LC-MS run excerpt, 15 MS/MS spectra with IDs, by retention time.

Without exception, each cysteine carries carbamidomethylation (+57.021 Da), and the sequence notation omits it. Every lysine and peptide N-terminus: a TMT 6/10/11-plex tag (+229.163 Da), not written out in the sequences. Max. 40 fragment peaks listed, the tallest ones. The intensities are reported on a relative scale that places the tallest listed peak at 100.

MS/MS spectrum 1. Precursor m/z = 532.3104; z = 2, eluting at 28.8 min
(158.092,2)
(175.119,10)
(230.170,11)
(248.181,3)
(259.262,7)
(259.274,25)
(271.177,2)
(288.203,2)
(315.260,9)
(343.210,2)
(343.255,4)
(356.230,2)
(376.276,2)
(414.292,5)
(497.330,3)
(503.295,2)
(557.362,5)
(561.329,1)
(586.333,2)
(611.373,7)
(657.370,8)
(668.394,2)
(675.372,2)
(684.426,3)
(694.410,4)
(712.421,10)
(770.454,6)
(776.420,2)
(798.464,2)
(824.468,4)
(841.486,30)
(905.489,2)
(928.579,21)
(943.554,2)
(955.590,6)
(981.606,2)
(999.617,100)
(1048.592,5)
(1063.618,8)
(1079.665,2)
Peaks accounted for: 230.170 -> intact tag, 712.421 -> b5-CH4SO+, 175.119 -> y1+, 315.260 -> a1+, 657.370 -> y6-CH4SO+, 1063.618 -> parent+, 611.373 -> b4-CH4SO+, 414.292 -> b2+, 343.255 -> b1+, 497.330 -> b3-CH4SO+, 503.295 -> y4+, 586.333 -> y5-CH4SO+, 776.420 -> b5+, 288.203 -> y2+, 158.092 -> y1-NH3+, 271.177 -> y2-NH3+, 675.372 -> b4+, 561.329 -> b3+
Top hit: IAM(+15.99)NTIR 99%
Elemental formula: C42[13C]4H83N12[15N]O13S
Precursor error: +0.4 ppm
Matched intensity: 28%
Bonds covered: 6 of 6
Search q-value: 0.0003
Stretches of unproven order: none

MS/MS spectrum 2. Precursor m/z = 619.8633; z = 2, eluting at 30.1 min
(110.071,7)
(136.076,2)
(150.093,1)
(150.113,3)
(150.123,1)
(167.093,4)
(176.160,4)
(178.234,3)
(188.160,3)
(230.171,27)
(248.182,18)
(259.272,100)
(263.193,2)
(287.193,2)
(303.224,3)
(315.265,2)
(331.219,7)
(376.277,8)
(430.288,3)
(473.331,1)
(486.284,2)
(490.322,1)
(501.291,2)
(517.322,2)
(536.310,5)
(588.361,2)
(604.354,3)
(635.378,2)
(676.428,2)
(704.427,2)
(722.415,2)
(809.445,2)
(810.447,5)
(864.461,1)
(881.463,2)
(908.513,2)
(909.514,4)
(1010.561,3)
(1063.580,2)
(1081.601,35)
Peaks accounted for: 230.171 -> intact tag, 376.277 -> y1+, 331.219 -> b1+, 536.310 -> y2+, 430.288 -> b2+, 303.224 -> a1+, 604.354 -> b4+, 722.415 -> y4+, 809.445 -> y5+, 517.322 -> b3+, 908.513 -> y6+, 635.378 -> y3+
Top hit: TVSSVCK 90%
Elemental formula: C47[13C]8H97N11[15N]2O16S
Precursor error: +1.2 ppm
Matched intensity: 23%
Bonds covered: 6 of 6
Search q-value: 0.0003
Stretches of unproven order: none

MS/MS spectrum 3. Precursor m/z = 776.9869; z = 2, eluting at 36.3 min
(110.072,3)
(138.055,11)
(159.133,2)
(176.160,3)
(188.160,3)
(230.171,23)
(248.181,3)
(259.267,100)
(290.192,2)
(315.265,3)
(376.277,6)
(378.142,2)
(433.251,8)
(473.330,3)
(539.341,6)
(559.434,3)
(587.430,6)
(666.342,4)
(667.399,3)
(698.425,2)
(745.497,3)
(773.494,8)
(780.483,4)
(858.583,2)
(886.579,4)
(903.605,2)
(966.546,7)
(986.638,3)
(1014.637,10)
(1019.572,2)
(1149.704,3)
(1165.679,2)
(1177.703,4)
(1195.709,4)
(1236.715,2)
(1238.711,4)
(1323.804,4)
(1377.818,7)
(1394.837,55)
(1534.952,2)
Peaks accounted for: 230.171 -> intact tag, 1014.637 -> b5+, 773.494 -> b3+, 966.546 -> y6+, 376.277 -> y1+, 539.341 -> y2+, 587.430 -> b1+, 886.579 -> b4+, 780.483 -> y4+, 1177.703 -> b6+, 745.497 -> a3+, 1149.704 -> a6+, 986.638 -> a5+, 559.434 -> a1+, 667.399 -> y3+, 858.583 -> a4+
Top hit: KGELQYK 99%
Elemental formula: C63[13C]12H124N13[15N]3O18
Precursor error: -0.0 ppm
Matched intensity: 29%
Bonds covered: 5 of 6
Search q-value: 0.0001
Stretches of unproven order: G2-E3

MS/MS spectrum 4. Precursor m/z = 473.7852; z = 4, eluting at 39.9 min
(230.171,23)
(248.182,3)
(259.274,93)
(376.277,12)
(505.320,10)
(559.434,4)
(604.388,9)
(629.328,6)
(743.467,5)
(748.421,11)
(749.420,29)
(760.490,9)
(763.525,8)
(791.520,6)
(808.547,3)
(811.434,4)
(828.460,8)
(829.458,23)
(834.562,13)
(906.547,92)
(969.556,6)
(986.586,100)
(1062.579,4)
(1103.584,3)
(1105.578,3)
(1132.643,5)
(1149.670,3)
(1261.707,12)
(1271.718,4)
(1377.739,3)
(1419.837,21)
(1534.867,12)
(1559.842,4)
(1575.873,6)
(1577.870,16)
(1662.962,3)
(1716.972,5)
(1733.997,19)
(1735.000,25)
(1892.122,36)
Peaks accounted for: 986.586 -> y6+, 906.547 -> b4+, 1892.122 -> parent+, 230.171 -> intact tag, 376.277 -> y1+, 505.320 -> y2+, 604.388 -> y3+, 760.490 -> y4+, 763.525 -> a3+, 791.520 -> b3+, 969.556 -> y6-NH3+, 1132.643 -> b6+, 743.467 -> y4-NH3+, 1271.718 -> b7-NH3+, 559.434 -> a1+
Top hit: KGFDPERVEK 99%
Elemental formula: C77[13C]12H145N18[15N]3O23
Precursor error: -1.0 ppm
Matched intensity: 50%
Bonds covered: 6 of 9
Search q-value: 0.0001
Stretches of unproven order: K1-F3, P5-E6

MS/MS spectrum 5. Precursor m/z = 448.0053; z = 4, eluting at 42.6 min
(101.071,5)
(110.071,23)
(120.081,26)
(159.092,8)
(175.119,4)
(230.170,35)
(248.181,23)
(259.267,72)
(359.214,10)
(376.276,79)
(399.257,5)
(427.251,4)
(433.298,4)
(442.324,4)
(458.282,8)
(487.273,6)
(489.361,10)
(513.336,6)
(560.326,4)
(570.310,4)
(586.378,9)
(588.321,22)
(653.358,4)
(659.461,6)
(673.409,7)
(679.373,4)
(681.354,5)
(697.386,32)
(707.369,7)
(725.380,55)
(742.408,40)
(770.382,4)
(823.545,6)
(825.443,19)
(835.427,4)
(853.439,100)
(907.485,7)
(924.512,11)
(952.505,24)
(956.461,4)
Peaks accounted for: 853.439 -> b5+, 376.276 -> y1+, 725.380 -> b4+, 230.170 -> intact tag, 697.386 -> a4+, 120.081 -> immonium F, 952.505 -> b6+, 110.071 -> immonium H, 588.321 -> b3+, 825.443 -> a5+, 924.512 -> a6+, 489.361 -> y2+, 359.214 -> b1+, 586.378 -> y3-NH3+, 673.409 -> y4-NH3+, 707.369 -> b10++, 487.273 -> b2+, 101.071 -> immonium Q, 570.310 -> b3-H2O+, 835.427 -> b5-H2O+, 560.326 -> a3+
Top hit: EQTHQVFSNLK 99%
Elemental formula: C74[13C]8H131N19[15N]2O23
Precursor error: -0.8 ppm
Matched intensity: 69%
Bonds covered: 8 of 10
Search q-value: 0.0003
Stretches of unproven order: F7-N9

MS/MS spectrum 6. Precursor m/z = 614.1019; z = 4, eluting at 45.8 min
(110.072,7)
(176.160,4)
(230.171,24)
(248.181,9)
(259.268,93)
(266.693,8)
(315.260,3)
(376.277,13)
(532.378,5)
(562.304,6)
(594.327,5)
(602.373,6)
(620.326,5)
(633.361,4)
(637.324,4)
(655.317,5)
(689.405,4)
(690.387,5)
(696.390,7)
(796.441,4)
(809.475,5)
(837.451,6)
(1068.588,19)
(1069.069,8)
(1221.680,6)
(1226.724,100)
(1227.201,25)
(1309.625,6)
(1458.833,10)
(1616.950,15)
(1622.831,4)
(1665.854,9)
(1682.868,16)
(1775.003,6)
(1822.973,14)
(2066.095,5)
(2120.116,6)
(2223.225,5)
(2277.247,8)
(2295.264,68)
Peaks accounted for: 1227.201 -> parent++, 230.171 -> intact tag, 1616.950 -> b8+, 376.277 -> y1+, 837.451 -> y5+, 690.387 -> y4+, 633.361 -> y3+, 315.260 -> a1+
Top hit: LKEEGEKDFGPCK 90%
Elemental formula: C98[13C]16H185N21[15N]4O31S
Precursor error: -0.9 ppm
Matched intensity: 17%
Bonds covered: 4 of 12
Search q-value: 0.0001
Stretches of unproven order: L1-D8, P11-C12

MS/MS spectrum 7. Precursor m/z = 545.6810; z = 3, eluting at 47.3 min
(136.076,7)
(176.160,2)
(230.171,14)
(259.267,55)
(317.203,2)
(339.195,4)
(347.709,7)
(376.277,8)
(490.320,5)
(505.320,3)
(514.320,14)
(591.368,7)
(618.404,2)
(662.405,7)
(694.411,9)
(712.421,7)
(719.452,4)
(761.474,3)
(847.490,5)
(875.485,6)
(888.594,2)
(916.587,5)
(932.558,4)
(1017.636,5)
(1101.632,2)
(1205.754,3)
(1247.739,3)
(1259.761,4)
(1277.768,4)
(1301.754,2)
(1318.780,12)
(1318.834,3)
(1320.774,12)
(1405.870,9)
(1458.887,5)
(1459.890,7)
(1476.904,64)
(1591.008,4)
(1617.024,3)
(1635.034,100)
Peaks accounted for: 1635.034 -> parent+, 230.171 -> intact tag, 376.277 -> y1+, 916.587 -> b4+, 1017.636 -> b5+, 1259.761 -> b7+, 719.452 -> y4+, 505.320 -> y2+, 1318.834 -> y7+, 1205.754 -> y6+, 618.404 -> y3+, 888.594 -> a4+, 317.203 -> b1+
Top hit: SLKETLEK 90%
Elemental formula: C65[13C]12H134N13[15N]3O21
Precursor error: -0.7 ppm
Matched intensity: 37%
Bonds covered: 6 of 7
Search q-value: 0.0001
Stretches of unproven order: K3-E4

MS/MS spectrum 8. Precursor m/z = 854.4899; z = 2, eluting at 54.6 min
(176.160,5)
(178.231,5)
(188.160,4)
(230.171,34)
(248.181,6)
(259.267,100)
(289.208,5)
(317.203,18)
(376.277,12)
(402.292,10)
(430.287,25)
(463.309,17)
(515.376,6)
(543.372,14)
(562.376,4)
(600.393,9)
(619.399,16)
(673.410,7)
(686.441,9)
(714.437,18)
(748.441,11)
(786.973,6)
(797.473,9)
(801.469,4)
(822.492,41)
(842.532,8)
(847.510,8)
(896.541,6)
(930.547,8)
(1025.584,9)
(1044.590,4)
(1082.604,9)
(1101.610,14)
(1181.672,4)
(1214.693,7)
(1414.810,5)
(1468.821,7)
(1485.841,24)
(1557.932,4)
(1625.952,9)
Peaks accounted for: 822.492 -> parent-CH4SO++, 230.171 -> intact tag, 430.287 -> b2+, 317.203 -> b1+, 714.437 -> b5+, 463.309 -> y2+, 619.399 -> y4+, 543.372 -> b3+, 1101.610 -> y9-CH4SO+, 376.277 -> y1+, 748.441 -> y5+, 402.292 -> a2+, 686.441 -> a5+, 1082.604 -> b9-CH4SO+, 797.473 -> b6-CH4SO+, 1025.584 -> b8-CH4SO+, 600.393 -> b4+, 847.510 -> y6+, 930.547 -> y7-CH4SO+, 1214.693 -> y10-CH4SO+, 896.541 -> b7-CH4SO+, 515.376 -> a3+, 289.208 -> a1+, 1181.672 -> b10-CH4SO+, 562.376 -> y3+, 1044.590 -> y8-CH4SO+
Top hit: SLLGNM(+15.99)VEGVSK 99%
Elemental formula: C68[13C]8H132N16[15N]2O23S
Precursor error: +0.6 ppm
Matched intensity: 63%
Bonds covered: 11 of 11
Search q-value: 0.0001
Stretches of unproven order: none

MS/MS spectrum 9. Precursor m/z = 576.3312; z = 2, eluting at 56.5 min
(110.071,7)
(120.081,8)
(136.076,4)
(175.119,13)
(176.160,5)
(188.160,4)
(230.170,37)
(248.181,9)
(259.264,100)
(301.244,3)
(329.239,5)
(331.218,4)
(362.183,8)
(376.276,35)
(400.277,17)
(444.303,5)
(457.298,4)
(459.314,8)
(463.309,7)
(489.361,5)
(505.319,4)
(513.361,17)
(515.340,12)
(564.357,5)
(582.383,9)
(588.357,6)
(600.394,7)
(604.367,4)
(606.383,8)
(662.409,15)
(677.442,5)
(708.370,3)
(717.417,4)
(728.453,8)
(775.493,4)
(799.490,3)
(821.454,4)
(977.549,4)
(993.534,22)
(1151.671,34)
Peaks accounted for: 230.170 -> intact tag, 1151.671 -> parent+, 662.409 -> b4+, 175.119 -> y1+, 515.340 -> b3+, 120.081 -> immonium F, 444.303 -> b2+, 821.454 -> y7+, 331.218 -> b1+, 977.549 -> b7+, 775.493 -> b5+, 708.370 -> y6+
Top hit: TLAFISDR 90%
Elemental formula: C49[13C]4H87N12[15N]O15
Precursor error: -6.1 ppm
Matched intensity: 31%
Bonds covered: 6 of 7
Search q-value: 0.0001
Stretches of unproven order: S6-D7

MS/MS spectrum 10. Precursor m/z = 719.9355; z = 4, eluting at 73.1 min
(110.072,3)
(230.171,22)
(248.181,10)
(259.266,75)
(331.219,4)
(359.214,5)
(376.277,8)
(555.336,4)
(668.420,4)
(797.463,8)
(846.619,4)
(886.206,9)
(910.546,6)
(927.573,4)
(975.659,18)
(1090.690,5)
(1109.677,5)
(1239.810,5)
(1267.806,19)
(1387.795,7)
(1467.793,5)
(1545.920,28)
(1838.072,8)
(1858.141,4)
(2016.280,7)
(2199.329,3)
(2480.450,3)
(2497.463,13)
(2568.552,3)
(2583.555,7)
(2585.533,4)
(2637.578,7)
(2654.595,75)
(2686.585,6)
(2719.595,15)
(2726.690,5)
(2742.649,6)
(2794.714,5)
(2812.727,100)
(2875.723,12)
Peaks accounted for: 1545.920 -> y10+, 230.171 -> intact tag, 1267.806 -> b7-CH4SO+, 975.659 -> y4+, 376.277 -> y1+, 1838.072 -> b13-CH4SO+, 797.463 -> b5-CH4SO+, 2016.280 -> y12+, 910.546 -> b6-CH4SO+, 359.214 -> b1+, 1090.690 -> y5+, 668.420 -> b4-CH4SO+, 555.336 -> b3-CH4SO+, 331.219 -> a1+, 846.619 -> y3+
Top hit: EM(+15.99)LLELKPSASIDEIKK 90%
Elemental formula: C118[13C]16H230N24[15N]4O37S
Precursor error: +0.5 ppm
Matched intensity: 28%
Bonds covered: 7 of 16
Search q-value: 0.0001
Stretches of unproven order: M2-E5, L6-K7, P8-I12, I15-K16

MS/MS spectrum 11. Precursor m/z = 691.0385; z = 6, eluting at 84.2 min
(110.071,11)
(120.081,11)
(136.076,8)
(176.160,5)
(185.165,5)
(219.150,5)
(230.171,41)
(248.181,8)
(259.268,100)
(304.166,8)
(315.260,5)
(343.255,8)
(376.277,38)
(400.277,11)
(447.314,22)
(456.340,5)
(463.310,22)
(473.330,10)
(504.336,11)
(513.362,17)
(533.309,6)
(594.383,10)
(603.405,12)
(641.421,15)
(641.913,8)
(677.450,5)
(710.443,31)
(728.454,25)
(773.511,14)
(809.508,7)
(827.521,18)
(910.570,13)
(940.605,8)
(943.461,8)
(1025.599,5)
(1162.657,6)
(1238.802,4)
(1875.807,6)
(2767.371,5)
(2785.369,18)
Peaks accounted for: 230.171 -> intact tag, 376.277 -> y1+, 710.443 -> b5-H2O+, 728.454 -> b5+, 827.521 -> b6+, 2785.369 -> y20+, 513.362 -> b3+, 641.421 -> b4+, 773.511 -> y5+, 910.570 -> y6+, 603.405 -> y3+, 110.071 -> immonium H, 400.277 -> b2+, 120.081 -> immonium F, 504.336 -> y2+, 940.605 -> b7+, 136.076 -> immonium Y, 943.461 -> int. PEEKDD, 304.166 -> int. VFG, 343.255 -> b1+, 809.508 -> b6-H2O+, 1162.657 -> y8+, 315.260 -> a1+, 1025.599 -> y7+, 2767.371 -> y20-H2O+
Top hit: LGIQSVIVFGIPEEKDDCGTQAYHDHGIVQK 99%
Elemental formula: C176[13C]12H297N44[15N]3O55S
Precursor error: -1.2 ppm
Matched intensity: 61%
Bonds covered: 15 of 30
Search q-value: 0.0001
Stretches of unproven order: V8-I11, P12-Y23, G27-I28

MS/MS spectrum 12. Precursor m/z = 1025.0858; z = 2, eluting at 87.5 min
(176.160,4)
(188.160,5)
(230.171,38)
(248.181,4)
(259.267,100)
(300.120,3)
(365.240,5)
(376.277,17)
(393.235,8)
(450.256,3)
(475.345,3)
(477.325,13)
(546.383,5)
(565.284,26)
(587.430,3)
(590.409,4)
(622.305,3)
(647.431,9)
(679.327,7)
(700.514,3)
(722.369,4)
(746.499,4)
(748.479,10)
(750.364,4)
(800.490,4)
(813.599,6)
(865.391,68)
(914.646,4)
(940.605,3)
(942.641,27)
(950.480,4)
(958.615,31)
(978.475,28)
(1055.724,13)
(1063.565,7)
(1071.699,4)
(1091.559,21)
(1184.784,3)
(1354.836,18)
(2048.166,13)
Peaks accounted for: 865.391 -> b7+, 230.171 -> intact tag, 958.615 -> y7+, 978.475 -> b8+, 565.284 -> b3+, 1091.559 -> b9+, 376.277 -> y1+, 477.325 -> y2+, 748.479 -> y5+, 647.431 -> y4+, 393.235 -> b1+, 1063.565 -> a9+, 679.327 -> b5+, 365.240 -> a1+, 950.480 -> a8+, 722.369 -> a6+, 750.364 -> b6+, 1071.699 -> y8+, 590.409 -> y3+, 940.605 -> y7-H2O+, 450.256 -> b2+, 1184.784 -> y9+, 622.305 -> b4+
Top hit: YGDGGADLLPLTGLTK 99%
Elemental formula: C87[13C]8H155N19[15N]2O28
Precursor error: +0.5 ppm
Matched intensity: 59%
Bonds covered: 14 of 15
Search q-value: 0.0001
Stretches of unproven order: P10-L11

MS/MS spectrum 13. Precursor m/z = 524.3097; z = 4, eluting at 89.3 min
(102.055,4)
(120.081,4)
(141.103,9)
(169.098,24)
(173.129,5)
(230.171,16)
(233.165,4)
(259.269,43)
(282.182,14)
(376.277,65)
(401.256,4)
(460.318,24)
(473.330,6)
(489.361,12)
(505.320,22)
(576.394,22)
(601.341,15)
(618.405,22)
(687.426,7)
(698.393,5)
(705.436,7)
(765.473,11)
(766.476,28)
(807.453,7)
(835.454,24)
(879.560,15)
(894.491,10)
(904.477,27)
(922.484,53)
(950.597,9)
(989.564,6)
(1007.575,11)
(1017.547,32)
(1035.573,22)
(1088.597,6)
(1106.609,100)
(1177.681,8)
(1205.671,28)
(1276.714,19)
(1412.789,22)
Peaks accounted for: 1106.609 -> b8+, 376.277 -> y1+, 922.484 -> b6+, 1205.671 -> b9+, 904.477 -> b6-H2O+, 835.454 -> b5+, 1035.573 -> b7+, 576.394 -> y3+, 1276.714 -> b10+, 230.171 -> intact tag, 601.341 -> b3+, 489.361 -> y2+, 1007.575 -> a7+, 894.491 -> a6+, 1177.681 -> a9+, 705.436 -> y4+, 807.453 -> a5+, 687.426 -> y4-H2O+, 1088.597 -> b8-H2O+, 698.393 -> b4+, 102.055 -> immonium E
Top hit: EEIPHSIAVAIESIK 99%
Elemental formula: C89[13C]8H162N20[15N]2O28
Precursor error: -2.0 ppm
Matched intensity: 61%
Bonds covered: 12 of 14
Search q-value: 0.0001
Stretches of unproven order: E1-I3

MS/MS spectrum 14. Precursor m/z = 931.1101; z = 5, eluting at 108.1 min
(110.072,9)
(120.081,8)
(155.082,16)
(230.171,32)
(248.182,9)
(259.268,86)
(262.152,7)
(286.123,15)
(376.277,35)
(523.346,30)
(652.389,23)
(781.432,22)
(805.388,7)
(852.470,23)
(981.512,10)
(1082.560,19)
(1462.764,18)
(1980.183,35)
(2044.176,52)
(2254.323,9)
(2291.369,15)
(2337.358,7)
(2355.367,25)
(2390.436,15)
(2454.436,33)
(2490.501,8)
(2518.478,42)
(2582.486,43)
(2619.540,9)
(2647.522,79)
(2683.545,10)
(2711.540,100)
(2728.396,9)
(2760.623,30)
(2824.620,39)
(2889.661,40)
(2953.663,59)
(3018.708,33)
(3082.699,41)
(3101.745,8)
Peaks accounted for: 2711.540 -> b17+, 2953.663 -> b19+, 2044.176 -> b11+, 2582.486 -> b16+, 3082.699 -> b20+, 2889.661 -> b19-CH4SO+, 2824.620 -> b18+, 1980.183 -> b11-CH4SO+, 376.277 -> y1+, 2454.436 -> b15+, 3018.708 -> b20-CH4SO+, 230.171 -> intact tag, 523.346 -> y2+, 2760.623 -> b18-CH4SO+, 2355.367 -> b14+, 652.389 -> y3+, 852.470 -> y5+, 781.432 -> y4+, 1082.560 -> y7+, 2291.369 -> b14-CH4SO+, 2390.436 -> b15-CH4SO+, 2683.545 -> a17+, 981.512 -> y6+, 2254.323 -> b13+, 120.081 -> immonium F, 2337.358 -> b14-H2O+
Top hit: LLSFM(+15.99)KEEAYKPLTVQELEEM(+15.99)LNITEAEEFK 90%
Elemental formula: C199[13C]16H344N40[15N]4O64S2
Precursor error: +5.7 ppm
Matched intensity: 71%
Bonds covered: 16 of 30
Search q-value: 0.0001
Stretches of unproven order: L1-K11, P12-L13, M21-I24

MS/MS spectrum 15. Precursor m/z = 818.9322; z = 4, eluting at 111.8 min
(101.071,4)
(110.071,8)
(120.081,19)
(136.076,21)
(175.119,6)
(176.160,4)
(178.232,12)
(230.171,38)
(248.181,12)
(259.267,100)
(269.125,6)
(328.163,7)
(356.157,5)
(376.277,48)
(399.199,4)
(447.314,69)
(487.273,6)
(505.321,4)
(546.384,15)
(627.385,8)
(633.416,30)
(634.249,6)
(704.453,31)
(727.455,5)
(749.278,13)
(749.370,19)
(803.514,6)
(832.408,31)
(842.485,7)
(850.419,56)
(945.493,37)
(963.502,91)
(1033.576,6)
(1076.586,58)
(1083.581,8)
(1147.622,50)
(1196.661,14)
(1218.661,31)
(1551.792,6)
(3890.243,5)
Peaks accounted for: 963.502 -> b7+, 447.314 -> y2+, 1076.586 -> b8+, 850.419 -> b6+, 1147.622 -> b9+, 376.277 -> y1+, 230.171 -> intact tag, 945.493 -> b7-H2O+, 832.408 -> b6-H2O+, 1218.661 -> b10+, 704.453 -> y5+, 633.416 -> y4+, 136.076 -> immonium Y, 120.081 -> immonium F, 749.370 -> b5+, 546.384 -> y3+, 634.249 -> int. PGNSYD, 1033.576 -> y8+, 803.514 -> y6+, 269.125 -> int. NPG, 1551.792 -> y13+, 487.273 -> b3+, 356.157 -> int. PGNS
Top hit: GAEFDTLLAAYIINPGNSYDDVASVAK 99%
Elemental formula: C142[13C]8H232N32[15N]2O47
Precursor error: -0.6 ppm
Matched intensity: 76%
Bonds covered: 15 of 26
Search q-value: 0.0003
Stretches of unproven order: G1-E3, F4-D5, Y11-N14, P15-Y19

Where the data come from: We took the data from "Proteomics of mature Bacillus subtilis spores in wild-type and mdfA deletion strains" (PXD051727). Organism of origin: Bacillus subtilis PY79. Conditions of this sample: strain: PY79; material: mature spores; extract: high pH reversed-phase peptide fraction; fraction: 5. Digest: trypsin. The mass spectrometer used for acquisition was Orbitrap Fusion.